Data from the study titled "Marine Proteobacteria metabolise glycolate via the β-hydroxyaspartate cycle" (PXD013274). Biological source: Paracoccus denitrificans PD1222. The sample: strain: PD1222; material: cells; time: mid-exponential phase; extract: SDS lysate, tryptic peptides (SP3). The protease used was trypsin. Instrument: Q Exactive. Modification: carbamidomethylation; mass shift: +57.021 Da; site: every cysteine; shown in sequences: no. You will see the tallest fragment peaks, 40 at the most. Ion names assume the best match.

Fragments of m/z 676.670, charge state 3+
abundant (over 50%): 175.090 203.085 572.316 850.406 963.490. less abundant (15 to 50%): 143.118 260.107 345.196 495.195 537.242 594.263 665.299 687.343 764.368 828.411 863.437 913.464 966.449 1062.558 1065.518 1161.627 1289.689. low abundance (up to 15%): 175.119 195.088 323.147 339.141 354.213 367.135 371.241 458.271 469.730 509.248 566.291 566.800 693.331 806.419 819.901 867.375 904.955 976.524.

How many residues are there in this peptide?
19 amino acid residues.

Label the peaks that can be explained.
y1 at 175.119; y3 at 371.241; y4 at 458.271; y5 at 572.316; y6 at 687.343; y7 at 850.406; y8 at 963.490; y9 at 1062.558; y10 at 1161.627; y11 at 1289.689; y15++ at 828.411; y17++ at 913.464; b2 at 203.085; b3 at 260.107; b9 at 867.375; b10 at 966.449; b11 at 1065.518; y3-NH3 at 354.213; y15-NH3++ at 819.901; y17-NH3++ at 904.955; a2 at 175.090; internal GH at 195.088; internal GHQ at 323.147; internal GDGH at 367.135

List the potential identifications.
1. AMGIGDGHQVVIYDNSPVR, confident, 99%

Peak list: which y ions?
y1, y3, y4, y5, y6, y7, y8, y9, y10, y11, y15 and y17.